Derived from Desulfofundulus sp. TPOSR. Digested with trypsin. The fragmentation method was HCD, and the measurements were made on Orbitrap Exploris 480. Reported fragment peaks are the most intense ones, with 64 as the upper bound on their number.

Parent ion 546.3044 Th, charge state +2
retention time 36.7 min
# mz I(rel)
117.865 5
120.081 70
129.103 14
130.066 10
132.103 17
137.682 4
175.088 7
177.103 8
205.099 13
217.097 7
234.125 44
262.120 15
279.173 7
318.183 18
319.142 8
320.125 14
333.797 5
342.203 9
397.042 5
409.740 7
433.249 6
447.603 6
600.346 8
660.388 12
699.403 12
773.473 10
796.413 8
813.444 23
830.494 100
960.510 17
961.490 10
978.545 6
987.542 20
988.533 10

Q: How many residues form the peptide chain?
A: 10 amino acid residues.

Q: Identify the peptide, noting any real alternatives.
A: NFGLRAPGFL
Probability: 99%

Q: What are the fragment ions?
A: 132.10 y(1) +L | 279.17 y(2) +F | 433.25 y(4) +PG | 660.39 y(6) +RA | 773.47 y(7) +L | 830.49 y(8) +G | 262.12 b(2) +NF | 319.14 b(3) +G | 813.44 b(8) | 960.51 b(9) +F | 318.18 y(3)-H2O | 796.41 b(8)-NH3 | 234.13 a(2) | 177.10 int FG-CO | 205.10 int FG | 120.08 immonium F

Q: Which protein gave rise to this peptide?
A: Fe-S oxidoreductase (SAMN02745219_02671, A0A1M6JQL7, Desulfofundulus thermosubterraneus), residues 106 to 115.

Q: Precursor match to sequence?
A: theoretical_mz=546.3035; error=+1.7 ppm.

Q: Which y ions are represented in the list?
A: y1, y2, y4, y6, y7 and y8.